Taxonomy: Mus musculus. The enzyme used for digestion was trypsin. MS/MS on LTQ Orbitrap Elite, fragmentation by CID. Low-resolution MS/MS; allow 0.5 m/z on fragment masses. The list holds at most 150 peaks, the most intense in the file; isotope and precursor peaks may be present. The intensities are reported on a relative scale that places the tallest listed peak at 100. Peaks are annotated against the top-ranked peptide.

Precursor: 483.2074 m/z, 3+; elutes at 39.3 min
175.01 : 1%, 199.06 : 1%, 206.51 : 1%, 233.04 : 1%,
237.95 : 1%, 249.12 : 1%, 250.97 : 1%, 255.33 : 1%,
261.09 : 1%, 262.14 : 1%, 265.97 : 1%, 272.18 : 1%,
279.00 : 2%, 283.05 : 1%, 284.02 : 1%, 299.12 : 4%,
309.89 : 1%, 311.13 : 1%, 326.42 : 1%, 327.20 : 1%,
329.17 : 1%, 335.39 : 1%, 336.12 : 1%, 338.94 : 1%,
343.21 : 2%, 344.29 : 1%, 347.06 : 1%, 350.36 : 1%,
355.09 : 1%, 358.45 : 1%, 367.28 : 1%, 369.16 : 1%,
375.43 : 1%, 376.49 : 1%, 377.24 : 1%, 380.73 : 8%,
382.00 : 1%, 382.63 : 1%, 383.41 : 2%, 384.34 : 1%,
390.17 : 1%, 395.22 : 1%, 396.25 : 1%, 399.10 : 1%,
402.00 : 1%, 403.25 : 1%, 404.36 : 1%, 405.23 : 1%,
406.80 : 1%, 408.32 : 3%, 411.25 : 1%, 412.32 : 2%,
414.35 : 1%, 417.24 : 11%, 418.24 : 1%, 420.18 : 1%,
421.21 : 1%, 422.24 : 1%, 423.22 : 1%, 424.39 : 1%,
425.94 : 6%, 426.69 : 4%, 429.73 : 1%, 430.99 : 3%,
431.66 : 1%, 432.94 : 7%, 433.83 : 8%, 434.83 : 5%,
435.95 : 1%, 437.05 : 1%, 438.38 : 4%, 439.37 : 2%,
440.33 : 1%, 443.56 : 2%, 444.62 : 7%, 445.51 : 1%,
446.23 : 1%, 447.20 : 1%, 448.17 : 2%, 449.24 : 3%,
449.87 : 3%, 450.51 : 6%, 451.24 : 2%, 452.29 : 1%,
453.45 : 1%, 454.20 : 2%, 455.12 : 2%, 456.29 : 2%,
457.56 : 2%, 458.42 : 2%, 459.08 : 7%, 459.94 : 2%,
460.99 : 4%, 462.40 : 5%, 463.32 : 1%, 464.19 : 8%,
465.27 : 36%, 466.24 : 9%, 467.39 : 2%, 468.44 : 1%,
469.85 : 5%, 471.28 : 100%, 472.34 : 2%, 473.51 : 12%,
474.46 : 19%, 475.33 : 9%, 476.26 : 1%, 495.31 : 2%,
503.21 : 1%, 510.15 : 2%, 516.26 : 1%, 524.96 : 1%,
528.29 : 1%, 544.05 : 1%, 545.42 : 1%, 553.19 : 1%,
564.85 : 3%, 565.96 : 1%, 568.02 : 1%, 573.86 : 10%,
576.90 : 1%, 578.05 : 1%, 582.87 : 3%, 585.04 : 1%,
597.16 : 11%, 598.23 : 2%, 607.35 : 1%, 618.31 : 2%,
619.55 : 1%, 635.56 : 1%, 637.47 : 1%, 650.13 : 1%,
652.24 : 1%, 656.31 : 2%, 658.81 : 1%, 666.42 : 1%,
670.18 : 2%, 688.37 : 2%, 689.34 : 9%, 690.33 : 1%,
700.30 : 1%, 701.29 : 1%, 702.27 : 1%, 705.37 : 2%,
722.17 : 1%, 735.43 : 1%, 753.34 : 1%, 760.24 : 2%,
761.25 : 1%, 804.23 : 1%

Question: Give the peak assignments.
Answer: 380.73 = y6(2+), 417.24 = b8-H2O(2+), 469.85 = b9(2+), 474.46 = y8(2+), 573.86 = y10(2+), 597.16 = y5, 598.23 = y5 isotope, 760.24 = y6, 761.25 = y6 isotope

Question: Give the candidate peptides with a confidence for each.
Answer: ETAPTSTYSS[+79.9663]PAR (fairly high) / ETAPTSTYS[+79.9663]SPAR (very low)

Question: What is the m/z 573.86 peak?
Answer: m/z 573.86, ion y10(2+), the last 10 residues (PTSTYSSPAR), charge 2+.

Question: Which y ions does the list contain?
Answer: y5, y6, y8 and y10.